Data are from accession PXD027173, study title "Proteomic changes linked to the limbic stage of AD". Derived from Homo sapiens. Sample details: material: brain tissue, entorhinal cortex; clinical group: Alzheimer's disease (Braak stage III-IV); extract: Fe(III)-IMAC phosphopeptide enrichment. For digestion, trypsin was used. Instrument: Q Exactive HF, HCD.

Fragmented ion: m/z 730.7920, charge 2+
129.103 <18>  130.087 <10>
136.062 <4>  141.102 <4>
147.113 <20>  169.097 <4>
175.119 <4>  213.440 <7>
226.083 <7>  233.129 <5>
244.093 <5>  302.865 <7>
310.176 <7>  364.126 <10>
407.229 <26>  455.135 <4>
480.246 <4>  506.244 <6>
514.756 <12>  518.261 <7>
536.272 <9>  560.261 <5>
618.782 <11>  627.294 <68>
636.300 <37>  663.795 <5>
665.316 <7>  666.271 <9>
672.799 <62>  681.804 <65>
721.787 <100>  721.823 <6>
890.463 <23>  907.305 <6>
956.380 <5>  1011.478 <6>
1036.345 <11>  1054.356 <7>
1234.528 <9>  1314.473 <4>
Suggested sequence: ENC[+57.0215]S[+79.9663]PKEEPYK (prob. 99%)
Elemental formula: C58H90N15O25PS
Matched intensity: 57%
Backbone bonds with an ion: 8 of 10
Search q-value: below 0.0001
Source protein: Sodium/myo-inositol cotransporter (SLC5A3, P53794)
Taxon: Homo sapiens
Precursor neutral mass: 1459.569 Da
Residues the ladder does not order: C3-S4, P5-K6
Marked peaks:
147.113  y1
310.176  y2
407.229  y3
536.272  y4
665.316  y5
890.463  y7
666.271  y10 2+
244.093  b2
1054.356  b8
1314.473  b10
129.103  y1-H2O
130.087  y1-NH3
518.261  y4-H2O
480.246  y8-H3PO4 2+
560.261  y9-H3PO4 2+
226.083  b2-H2O
907.305  b7-H2O
956.380  b8-H3PO4
1036.345  b8-H2O
681.804  precursor-H3PO4 2+
721.787  precursor-H2O 2+